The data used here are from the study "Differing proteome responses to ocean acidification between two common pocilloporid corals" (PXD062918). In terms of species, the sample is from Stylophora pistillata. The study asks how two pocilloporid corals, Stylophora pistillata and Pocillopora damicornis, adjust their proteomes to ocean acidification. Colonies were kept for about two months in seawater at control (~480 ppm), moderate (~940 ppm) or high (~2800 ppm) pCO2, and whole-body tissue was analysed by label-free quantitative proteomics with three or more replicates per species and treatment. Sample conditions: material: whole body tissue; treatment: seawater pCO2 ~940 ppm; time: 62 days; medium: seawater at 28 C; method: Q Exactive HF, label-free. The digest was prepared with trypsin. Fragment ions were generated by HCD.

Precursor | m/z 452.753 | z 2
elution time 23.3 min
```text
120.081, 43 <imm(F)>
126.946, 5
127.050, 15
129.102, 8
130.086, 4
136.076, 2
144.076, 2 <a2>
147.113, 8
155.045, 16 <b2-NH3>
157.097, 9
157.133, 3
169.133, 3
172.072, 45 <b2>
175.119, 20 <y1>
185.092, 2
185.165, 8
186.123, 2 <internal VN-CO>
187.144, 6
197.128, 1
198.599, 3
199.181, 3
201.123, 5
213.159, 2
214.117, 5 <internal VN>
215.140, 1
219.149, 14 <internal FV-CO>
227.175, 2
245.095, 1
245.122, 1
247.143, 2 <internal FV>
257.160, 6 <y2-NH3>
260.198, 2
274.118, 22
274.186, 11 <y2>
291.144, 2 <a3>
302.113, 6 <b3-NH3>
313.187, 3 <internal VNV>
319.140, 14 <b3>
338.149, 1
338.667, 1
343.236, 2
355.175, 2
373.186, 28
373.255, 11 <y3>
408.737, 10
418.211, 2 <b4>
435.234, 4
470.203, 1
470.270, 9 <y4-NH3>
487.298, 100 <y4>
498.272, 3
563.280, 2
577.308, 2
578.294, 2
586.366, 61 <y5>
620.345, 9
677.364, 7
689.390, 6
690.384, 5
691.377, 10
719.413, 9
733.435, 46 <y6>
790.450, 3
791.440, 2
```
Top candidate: GNFVNVVR - 99%
Modifications: none
Theoretical neutral mass: 903.4926 Da
Explained intensity: 65%
Bonds covered: 6 of 7
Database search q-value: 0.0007
From protein: Reticulocyte-binding protein 2-like a (AWC38_SpisGene16895, A0A2B4RPI5)
Location: 269-276
Organism: Stylophora pistillata
Observed mass: 903.491 Da
Order not shown by the fragments: G1-N2